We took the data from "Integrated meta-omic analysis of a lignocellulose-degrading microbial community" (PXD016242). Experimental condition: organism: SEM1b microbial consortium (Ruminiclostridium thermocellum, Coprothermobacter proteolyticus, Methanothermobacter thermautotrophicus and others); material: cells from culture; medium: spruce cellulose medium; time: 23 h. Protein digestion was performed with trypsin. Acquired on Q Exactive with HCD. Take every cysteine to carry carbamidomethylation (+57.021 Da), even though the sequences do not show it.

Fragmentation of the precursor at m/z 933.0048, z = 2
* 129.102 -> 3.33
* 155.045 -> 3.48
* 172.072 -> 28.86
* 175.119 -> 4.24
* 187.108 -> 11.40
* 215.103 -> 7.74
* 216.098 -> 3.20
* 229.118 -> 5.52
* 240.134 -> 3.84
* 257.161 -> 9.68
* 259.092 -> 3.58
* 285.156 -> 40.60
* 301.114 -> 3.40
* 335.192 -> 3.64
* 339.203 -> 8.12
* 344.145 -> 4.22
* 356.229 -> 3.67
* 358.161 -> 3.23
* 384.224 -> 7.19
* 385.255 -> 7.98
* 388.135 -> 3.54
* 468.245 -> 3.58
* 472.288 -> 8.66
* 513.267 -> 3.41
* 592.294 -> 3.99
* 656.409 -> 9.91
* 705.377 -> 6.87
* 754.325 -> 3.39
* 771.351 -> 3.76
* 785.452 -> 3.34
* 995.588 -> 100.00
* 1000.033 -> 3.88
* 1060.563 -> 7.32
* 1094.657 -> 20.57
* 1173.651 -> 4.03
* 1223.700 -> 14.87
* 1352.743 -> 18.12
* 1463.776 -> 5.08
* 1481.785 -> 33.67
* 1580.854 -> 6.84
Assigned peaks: 155.045 -> b2-17; 172.072 -> b2; 175.119 -> y1; 229.118 -> int. VE; 257.161 -> a3; 259.092 -> int. EE; 285.156 -> b3; 356.229 -> a4; 358.161 -> int. VEE; 384.224 -> b4; 385.255 -> y3; 388.135 -> int. EEQ[+0.9840]; 472.288 -> y4; 513.267 -> b5; 656.409 -> y6; 754.325 -> b7-17; 771.351 -> b7; 785.452 -> y7; 995.588 -> y9; 1094.657 -> y10; 1223.700 -> y11; 1352.743 -> y12; 1463.776 -> y13-18; 1481.785 -> y13; 1580.854 -> y14
Peptide call: GNLVEEQ[+0.9840]VPLEALSPLR
Probability: 0.99
Modified residues: deamidation on Q7; Molecular formula: C82H137N21O28; Monoisotopic mass: 1863.9942 Da; Bonds covered: 12 of 16; Protein match: Methyl-coenzyme M reductase I subunit beta (mcrB, O27236); Taxon: Methanothermobacter thermautotrophicus; Neutral mass: 1863.995 Da; Residues the ladder does not order: G1-N2, P9-L10, A12-L13, P15-L16